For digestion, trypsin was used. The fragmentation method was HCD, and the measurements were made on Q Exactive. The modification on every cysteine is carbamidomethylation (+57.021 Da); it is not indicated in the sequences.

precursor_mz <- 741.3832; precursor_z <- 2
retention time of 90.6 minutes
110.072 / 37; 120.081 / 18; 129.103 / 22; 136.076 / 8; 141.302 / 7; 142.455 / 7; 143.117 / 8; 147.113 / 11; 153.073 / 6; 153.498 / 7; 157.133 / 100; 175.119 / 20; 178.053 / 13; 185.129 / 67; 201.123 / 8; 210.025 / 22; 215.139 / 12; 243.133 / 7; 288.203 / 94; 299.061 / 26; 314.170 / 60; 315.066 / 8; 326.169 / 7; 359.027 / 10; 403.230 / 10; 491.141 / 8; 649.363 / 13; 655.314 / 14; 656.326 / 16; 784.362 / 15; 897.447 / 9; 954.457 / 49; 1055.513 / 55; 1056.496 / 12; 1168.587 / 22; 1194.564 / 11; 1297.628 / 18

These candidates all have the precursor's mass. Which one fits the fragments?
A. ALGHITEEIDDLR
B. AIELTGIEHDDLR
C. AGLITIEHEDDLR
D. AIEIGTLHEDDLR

B fits best. How many b and y ions match? 6 for A, 13 for B, 5 for C and 11 for D.

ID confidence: 0.99
Marked peaks: a2 157.133, y2 288.203, b2 185.129, b3 314.170, y9 1055.513, y8 954.457, Imm-H 110.072, y10 1168.587, y1 175.119, y11 1297.628, y6 784.362, y5 655.314, LT internal 215.139, b11 1194.564, y3 403.230, y7 897.447, IE internal 243.133